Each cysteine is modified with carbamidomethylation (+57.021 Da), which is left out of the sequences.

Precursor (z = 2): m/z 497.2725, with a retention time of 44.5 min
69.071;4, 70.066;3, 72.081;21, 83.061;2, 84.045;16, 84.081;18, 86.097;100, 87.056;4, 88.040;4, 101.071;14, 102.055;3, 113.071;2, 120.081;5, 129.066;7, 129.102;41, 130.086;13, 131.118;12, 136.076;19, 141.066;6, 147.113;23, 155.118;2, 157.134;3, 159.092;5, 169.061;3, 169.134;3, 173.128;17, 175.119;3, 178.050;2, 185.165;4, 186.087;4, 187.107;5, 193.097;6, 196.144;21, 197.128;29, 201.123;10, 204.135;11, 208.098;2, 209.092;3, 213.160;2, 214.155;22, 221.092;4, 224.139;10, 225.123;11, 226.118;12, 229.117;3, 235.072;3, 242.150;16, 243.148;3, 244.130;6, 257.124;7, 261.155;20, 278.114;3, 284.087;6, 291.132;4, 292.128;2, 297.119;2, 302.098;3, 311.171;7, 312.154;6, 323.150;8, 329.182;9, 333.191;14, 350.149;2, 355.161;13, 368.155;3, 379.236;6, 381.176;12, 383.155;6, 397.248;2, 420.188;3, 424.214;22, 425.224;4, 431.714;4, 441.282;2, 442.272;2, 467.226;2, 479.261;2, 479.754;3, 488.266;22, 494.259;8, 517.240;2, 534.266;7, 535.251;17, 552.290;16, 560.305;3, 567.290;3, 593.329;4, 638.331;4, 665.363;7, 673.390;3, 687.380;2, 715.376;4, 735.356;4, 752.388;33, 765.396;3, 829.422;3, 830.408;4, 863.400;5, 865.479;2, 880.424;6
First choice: QLSLQYNK - almost certain, 99%
Molecular formula: C44H72N12O14
Protein: ATP synthase gamma chain (atpG, D8DY96)
Species: Segatella baroniae
Residues the ladder does not order: none
Matched peaks: imm Q-NH3 (84.045); imm K-NH3 (84.081); imm L/I (86.097); imm N (87.056); a1 (101.071); y1-H2O (129.102); y1-NH3 (130.086); imm Y (136.076); y1 (147.113); internal-LS-CO (173.128); internal-LS (201.123); a2 (214.155); b2-H2O (224.139); b2-NH3 (225.123); b2 (242.150); y2-NH3 (244.130); y2 (261.155); internal-YN (278.114); internal-QY (292.128); b3-H2O (311.171); b3-NH3 (312.154); b3 (329.182); y3 (424.214); b4 (442.272); p-H2O++ (488.266); y4-H2O (534.266); y4-NH3 (535.251); y5 (665.363); b6-H2O (715.376); y6-NH3 (735.356); y6 (752.388); b7-H2O (829.422); b7-NH3 (830.408); y7 (865.479)

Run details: The sample was sourced from Segatella baroniae B14. Conditions of this sample: strain: B14; material: cells; medium: M2-B. Digestion: trypsin. Instrument = Q Exactive HF; fragmentation = HCD.